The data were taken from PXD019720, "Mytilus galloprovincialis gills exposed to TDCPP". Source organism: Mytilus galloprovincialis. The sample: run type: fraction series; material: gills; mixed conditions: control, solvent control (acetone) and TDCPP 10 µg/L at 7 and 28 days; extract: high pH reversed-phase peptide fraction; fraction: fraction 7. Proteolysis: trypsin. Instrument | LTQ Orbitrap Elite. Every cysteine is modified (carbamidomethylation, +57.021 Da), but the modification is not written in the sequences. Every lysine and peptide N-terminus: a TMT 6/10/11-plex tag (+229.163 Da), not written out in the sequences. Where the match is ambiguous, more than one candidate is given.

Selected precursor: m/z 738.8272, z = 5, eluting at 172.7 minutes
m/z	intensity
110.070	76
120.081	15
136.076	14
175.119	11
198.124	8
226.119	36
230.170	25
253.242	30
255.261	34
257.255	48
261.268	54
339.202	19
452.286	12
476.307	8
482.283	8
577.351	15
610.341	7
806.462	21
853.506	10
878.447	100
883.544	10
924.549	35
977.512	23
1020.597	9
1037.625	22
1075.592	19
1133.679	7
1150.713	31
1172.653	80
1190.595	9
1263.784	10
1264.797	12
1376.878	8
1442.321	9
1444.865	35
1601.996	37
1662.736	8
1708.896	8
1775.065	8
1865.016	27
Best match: TITKDELFTIEDSHPQIILIAYTGKR (prob. 90%)
Mods: only the fixed ones
Elemental formula: C160[13C]12H280N37[15N]3O48
Calculated mass: 3689.1012 Da
Bond coverage: 9 of 25
From protein: Fascin (MGAL_10B027908, A0A8B6FU64)
Assigned peaks: 110.070 (immonium H); 120.081 (immonium F); 136.076 (immonium Y); 175.119 (y1); 198.124 (int. PQ-28); 226.119 (int. PQ); 230.170 (tag ion); 339.202 (int. PQI); 452.286 (int. PQII); 853.506 (y5); 924.549 (y6); 1020.597 (y7-17); 1037.625 (y7); 1133.679 (y8-17); 1150.713 (y8); 1172.653 (b25^3); 1263.784 (y9); 1264.797 (y9 M+1); 1376.878 (y10); 1601.996 (y12); 1865.016 (b12)